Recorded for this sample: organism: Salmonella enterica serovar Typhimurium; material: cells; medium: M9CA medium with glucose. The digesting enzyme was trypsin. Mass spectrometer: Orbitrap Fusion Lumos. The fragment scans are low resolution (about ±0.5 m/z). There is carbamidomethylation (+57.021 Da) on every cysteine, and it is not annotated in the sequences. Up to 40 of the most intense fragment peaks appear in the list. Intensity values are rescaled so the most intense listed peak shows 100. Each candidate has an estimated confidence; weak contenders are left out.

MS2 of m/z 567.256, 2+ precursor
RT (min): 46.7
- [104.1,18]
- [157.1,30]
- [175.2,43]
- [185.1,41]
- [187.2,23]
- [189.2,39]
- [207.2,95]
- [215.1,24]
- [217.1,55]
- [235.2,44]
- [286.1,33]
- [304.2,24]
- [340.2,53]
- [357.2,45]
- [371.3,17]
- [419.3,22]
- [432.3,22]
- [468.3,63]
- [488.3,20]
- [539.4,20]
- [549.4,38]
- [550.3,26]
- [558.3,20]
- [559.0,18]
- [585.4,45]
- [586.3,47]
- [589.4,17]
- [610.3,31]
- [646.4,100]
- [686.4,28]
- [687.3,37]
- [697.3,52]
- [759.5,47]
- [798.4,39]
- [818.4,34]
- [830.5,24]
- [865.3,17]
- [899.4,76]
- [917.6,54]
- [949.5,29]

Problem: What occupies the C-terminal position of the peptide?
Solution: R, arginine.

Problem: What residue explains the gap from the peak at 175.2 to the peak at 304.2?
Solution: Gap 129.0: glutamate (E), residue mass 129.0.

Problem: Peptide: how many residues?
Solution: A total of 11 residues.

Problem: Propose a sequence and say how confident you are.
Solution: DADDAASAIER
Confidence: 90%
Alternative assignments: SFTTSGCFAR (confidence 5%)

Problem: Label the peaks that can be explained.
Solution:
y1: 175.2
y2: 304.2
y6: 646.4
b2: 187.2
b9: 830.5
y1-H2O: 157.1
y4 or b5: 488.3

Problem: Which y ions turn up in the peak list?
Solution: y1, y2 and y6.

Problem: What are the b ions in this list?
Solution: b2 and b9.